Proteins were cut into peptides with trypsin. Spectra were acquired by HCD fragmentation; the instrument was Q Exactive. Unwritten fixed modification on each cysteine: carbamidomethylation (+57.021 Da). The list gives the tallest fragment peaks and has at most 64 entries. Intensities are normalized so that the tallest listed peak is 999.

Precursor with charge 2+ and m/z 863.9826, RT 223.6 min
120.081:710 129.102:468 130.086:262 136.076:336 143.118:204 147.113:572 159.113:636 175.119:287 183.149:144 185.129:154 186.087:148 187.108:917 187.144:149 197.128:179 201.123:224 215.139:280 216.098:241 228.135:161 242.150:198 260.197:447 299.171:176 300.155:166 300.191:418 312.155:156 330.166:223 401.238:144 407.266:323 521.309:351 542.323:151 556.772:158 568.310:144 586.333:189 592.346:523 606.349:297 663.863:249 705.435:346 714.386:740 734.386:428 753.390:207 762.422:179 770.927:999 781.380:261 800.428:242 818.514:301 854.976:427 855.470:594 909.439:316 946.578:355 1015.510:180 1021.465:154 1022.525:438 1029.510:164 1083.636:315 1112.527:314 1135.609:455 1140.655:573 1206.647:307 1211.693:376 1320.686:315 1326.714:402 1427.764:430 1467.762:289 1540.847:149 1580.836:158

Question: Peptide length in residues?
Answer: 16 amino acid residues.

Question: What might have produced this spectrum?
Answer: SVLTDAGHQLLANFLK, probability 99%

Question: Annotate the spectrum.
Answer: imm F 120.08, y1-H2O 129.10, y1-NH3 130.09, y1 147.11, a2 159.11, internal LA 185.13, internal AN 186.09, b2 187.11, internal LT-CO 187.14, internal LT-H2O 197.13, internal LT 215.14, internal QL 242.15, y2 260.20, internal LAN 299.17, b3 300.19, internal LTD-H2O 312.16, internal LTD 330.17, b4 401.24, y3 407.27, y4 521.31, y9^2 542.32, b11^2 568.31, y5 592.35, y11^2 606.35, y12^2 663.86, y6 705.44, y13^2 714.39, b14^2 734.39, a8 753.39, y14-NH3^2 762.42, y14^2 770.93, b8 781.38, y7 818.51, parent-H2O^2 854.98, parent-NH3^2 855.47, b9 909.44, y8 946.58, b10 1022.53, y9 1083.64, b11 1135.61, y10 1140.66, b12 1206.65, y11 1211.69, b13 1320.69, y12 1326.71, y13 1427.76, b14 1467.76, y14 1540.85, b15 1580.84

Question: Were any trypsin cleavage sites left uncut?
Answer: Count: 0.

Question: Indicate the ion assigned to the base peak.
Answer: m/z 770.927 = y14^2; the last 14 residues (LTDAGHQLLANFLK), charge 2+.

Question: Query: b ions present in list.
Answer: b2, b3, b4, b8, b9, b10, b11, b12, b13, b14 and b15.